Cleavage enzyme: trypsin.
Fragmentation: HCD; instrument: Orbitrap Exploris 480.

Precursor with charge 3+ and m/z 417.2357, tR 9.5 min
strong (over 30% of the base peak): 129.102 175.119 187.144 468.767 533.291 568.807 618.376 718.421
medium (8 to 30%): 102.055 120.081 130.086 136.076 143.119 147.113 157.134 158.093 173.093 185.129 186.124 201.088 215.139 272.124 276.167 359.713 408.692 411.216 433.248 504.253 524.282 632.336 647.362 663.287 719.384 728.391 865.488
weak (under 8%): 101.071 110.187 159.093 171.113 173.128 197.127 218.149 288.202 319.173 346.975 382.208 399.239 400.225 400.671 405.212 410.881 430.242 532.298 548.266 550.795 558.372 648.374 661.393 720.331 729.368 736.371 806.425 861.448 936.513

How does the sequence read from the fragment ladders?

The precursor's neutral mass is 1248.685 Da, given m/z 417.2357 and charge 3+.

y series, C-terminal end first, starting from the mass of water plus a proton (19.018):
y1 175.119: +156.101 = R
y2 276.167: +101.048 = T
y3 405.212: +129.045 = E
y5 661.393: +256.181 = tentatively K + K
y6 718.421: +57.028 = G
y7 865.488: +147.067 = F
Remaining mass between the last y ion and MH+: 384.20 = a stretch of undetermined residues

Result: (384.20 Da)FG(256.181 Da)ETR, incomplete where a mass is shown.

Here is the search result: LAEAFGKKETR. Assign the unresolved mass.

384.20 = LAEA (calculated 384.201)
256.181 = KK (calculated 256.190)
Its calculated mass is 1248.683 Da, and the precursor gives 1248.685.

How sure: 99%
Annotated peaks:
m/z 175.12: y(1) +R
m/z 276.17: y(2) +T
m/z 405.21: y(3) +E
m/z 661.39: y(5) +KK
m/z 718.42: y(6) +G
m/z 359.71: y(6)^2
m/z 865.49: y(7) +F
m/z 433.25: y(7)^2
m/z 468.77: y(8)^2 +A
m/z 533.29: y(9)^2 +E
m/z 568.81: y(10)^2 +A
m/z 185.13: b(2) +LA
m/z 158.09: y(1)-NH3
m/z 524.28: y(9)-H2O^2
m/z 157.13: a(2)
m/z 173.09: internal AE-CO
m/z 186.12: internal GK
m/z 201.09: internal AE
m/z 272.12: internal AEA
m/z 102.06: imm E
m/z 120.08: imm F